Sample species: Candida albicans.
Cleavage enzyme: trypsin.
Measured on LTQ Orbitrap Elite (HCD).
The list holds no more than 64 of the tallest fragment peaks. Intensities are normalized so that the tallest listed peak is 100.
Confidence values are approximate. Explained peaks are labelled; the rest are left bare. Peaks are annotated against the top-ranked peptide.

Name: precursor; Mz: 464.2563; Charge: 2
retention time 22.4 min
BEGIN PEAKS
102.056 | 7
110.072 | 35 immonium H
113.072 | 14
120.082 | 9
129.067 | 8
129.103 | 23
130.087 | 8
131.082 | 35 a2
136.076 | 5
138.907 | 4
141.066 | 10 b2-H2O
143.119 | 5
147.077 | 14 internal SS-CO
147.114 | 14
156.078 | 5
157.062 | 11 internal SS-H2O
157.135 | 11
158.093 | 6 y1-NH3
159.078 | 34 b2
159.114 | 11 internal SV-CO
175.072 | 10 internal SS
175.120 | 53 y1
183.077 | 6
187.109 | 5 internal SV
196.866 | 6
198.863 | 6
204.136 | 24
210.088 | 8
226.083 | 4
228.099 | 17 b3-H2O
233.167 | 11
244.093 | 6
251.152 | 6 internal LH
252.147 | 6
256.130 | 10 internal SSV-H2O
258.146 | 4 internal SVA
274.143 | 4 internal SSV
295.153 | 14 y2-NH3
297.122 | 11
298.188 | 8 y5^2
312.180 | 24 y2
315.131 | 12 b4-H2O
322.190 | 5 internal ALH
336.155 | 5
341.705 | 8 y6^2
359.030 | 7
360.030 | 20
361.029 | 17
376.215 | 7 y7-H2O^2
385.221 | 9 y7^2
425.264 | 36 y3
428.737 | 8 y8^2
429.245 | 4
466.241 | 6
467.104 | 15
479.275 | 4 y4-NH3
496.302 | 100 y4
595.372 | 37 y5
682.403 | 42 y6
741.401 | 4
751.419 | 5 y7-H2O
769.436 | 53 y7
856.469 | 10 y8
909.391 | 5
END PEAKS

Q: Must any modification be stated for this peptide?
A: No, there is none to report.

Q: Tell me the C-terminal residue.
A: R, that is, arginine.

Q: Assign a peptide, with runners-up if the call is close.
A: ASSSVALHR (very strong, 99%)

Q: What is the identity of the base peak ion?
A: m/z 496.302 is y4: the last 4 residues (ALHR), charge 1+.